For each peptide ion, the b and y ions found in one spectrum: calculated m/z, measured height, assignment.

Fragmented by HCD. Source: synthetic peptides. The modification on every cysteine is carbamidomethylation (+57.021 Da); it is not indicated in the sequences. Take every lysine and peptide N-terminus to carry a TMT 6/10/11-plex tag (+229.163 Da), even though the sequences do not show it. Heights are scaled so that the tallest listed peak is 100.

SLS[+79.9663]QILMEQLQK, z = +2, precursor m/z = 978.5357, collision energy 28
317.202 24 b1
376.276 100 y1
430.286 36 b2
504.334 41 y2
617.418 30 y3
745.477 37 y4
838.427 34 b5
874.520 38 y5
951.511 22 b6
1005.560 48 y6
1082.552 13 b7
1118.644 53 y7
1211.594 13 b8
1231.728 19 y8
1359.787 33 y9

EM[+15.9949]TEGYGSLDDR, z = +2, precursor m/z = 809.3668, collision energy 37
175.119 61 y1
290.146 100 y2
359.213 24 b1
405.173 4 y3
506.248 3 b2
518.257 3 y4
605.289 2 y5
607.296 2 b3
662.310 6 y6
736.339 4 b4
793.360 5 b5
825.374 3 y7
882.395 19 y8
956.423 3 b6
1011.438 18 y9
1013.445 2 b7
1100.477 3 b8
1112.485 8 y10
1328.588 3 b10
1443.615 2 b11

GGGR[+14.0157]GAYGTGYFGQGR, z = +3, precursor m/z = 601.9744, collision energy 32
175.119 33 y1
232.140 8 y2
282.648 2 y5(2+)
286.179 25 b4(2+)
287.192 31 b1
314.690 8 b5(2+)
350.209 6 b6(2+)
360.199 3 y3
364.180 3 y6(2+)
401.235 100 b3
417.220 24 y4
431.740 6 b7(2+)
443.214 4 y8(2+)
460.251 5 b8(2+)
510.775 10 b9(2+)
539.286 28 b10(2+)
553.257 5 y10(2+)
564.289 37 y5
620.817 100 b11(2+)
694.351 52 b12(2+)
722.862 37 b13(2+)
727.352 12 y6
759.366 44 y15(2+)
784.374 31 y7
786.891 36 b14(2+)
815.402 43 b15(2+)
885.421 12 y8
942.443 29 y9
1105.506 10 y10
1176.543 3 y11
1233.565 9 y12

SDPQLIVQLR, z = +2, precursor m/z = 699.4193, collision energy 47
175.119 41 y1
288.203 9 y2
317.202 20 b1
416.262 5 y3
432.229 100 b2
515.330 7 y4
529.282 8 b3
628.414 5 y5
657.341 62 b4
741.498 5 y6
770.425 26 b5
869.557 2 y7
883.509 6 b6
966.609 37 y8
982.577 1 b7